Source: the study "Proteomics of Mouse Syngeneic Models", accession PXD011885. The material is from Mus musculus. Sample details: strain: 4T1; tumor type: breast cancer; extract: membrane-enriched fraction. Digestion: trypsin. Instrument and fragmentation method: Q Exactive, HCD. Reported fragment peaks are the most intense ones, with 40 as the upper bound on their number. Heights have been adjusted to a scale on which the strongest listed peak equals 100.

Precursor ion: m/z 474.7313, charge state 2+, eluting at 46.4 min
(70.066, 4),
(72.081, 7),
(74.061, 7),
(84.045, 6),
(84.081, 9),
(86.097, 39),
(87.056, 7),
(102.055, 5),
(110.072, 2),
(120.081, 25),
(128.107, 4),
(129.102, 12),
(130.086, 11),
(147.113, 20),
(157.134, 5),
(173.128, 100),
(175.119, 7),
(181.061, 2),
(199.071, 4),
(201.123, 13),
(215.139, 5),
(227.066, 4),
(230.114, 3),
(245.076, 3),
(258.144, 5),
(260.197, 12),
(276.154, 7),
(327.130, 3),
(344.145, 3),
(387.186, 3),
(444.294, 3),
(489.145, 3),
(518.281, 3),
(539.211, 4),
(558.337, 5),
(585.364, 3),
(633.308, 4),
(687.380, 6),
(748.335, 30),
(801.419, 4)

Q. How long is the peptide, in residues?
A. The peptide has 8 residues.

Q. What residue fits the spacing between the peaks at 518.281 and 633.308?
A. The interval measures 115.027 and matches aspartate (D), residue mass 115.027.

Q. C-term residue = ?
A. Lysine, symbol K.

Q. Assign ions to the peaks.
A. [(147.11, "y(1) +K"), (276.15, "y(2) +E"), (518.28, "y(4) +LE"), (633.31, "y(5) +D"), (748.34, "y(6) +D"), (201.12, "b(2) +SI"), (129.10, "y(1)-H2O"), (130.09, "y(1)-NH3"), (258.14, "y(2)-H2O"), (387.19, "y(3)-H2O"), (173.13, "a(2)"), (344.15, "internal-IDD"), (84.05, "imm. E-H2O"), (84.08, "imm. K-NH3"), (86.10, "imm. L/I"), (102.06, "imm. E")]

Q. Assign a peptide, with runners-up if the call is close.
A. SIDDLEEK - good, 90%

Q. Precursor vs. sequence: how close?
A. Theoretical m/z = 474.7297, thus error = +3.5 ppm.

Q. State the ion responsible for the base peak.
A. m/z 173.128 is due to a(2), that is, the first 2 residues (SI), charge 1+, minus CO.

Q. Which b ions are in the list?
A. b2.